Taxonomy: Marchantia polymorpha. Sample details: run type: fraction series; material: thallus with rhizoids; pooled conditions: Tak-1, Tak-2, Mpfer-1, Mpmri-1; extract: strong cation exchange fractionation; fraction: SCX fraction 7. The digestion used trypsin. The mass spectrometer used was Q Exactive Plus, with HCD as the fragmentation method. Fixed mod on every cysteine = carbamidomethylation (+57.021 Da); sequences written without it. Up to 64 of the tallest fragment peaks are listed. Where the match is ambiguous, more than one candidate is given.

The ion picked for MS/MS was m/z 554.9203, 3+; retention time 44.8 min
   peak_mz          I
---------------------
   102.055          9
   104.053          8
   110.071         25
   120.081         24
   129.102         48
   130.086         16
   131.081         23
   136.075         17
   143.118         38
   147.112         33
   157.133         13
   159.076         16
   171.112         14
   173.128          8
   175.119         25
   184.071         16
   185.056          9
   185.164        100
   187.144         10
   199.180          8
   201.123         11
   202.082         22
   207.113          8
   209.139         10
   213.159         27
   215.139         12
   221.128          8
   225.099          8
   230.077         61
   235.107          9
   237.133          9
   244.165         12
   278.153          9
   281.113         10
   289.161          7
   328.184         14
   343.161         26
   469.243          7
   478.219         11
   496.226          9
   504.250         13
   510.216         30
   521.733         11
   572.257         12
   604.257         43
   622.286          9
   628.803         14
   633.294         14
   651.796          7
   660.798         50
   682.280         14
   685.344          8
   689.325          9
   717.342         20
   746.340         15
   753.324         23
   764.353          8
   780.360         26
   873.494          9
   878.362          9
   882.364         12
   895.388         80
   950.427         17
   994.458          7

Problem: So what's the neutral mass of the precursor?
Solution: Evaluating 3 × (m/z − 1.00728) gives 1661.739 Da.

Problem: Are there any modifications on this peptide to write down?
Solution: Yes - oxidation on M13.

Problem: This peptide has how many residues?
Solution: Number of residues: 15.

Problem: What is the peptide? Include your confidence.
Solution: NDILTSHEAGEAM[Oxidation]MK
Confidence in the match: 0.95
Close rivals: NDILTSHEAGEAMM[Oxidation]K (confidence 0.05)

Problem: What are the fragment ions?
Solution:
230.077: b2
660.798: y12^2+
129.102: y1-H2O
604.257: y11^2+
147.112: y1
510.216: y9^2+
343.161: b3
110.071: immonium H
753.324: y7
202.082: a2
717.342: y13^2+
130.086: y1-NH3
628.803: y12-CH4SO^2+
572.257: y11-CH4SO^2+
882.364: y8
478.219: y9-CH4SO^2+
278.153: y2
689.325: y7-CH4SO
102.055: immonium E
496.226: y4
764.353: b7-NH3
104.053: immonium M
685.344: y13-CH4SO^2+
651.796: y12-H2O^2+

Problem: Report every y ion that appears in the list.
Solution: y1, y2, y4, y7, y8, y9, y11, y12 and y13.

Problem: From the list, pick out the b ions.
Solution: b2 and b3.

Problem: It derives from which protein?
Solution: Protein-L-isoaspartate O-methyltransferase (MARPO_0191s0007, A0A2R6W161), residues 129 to 143.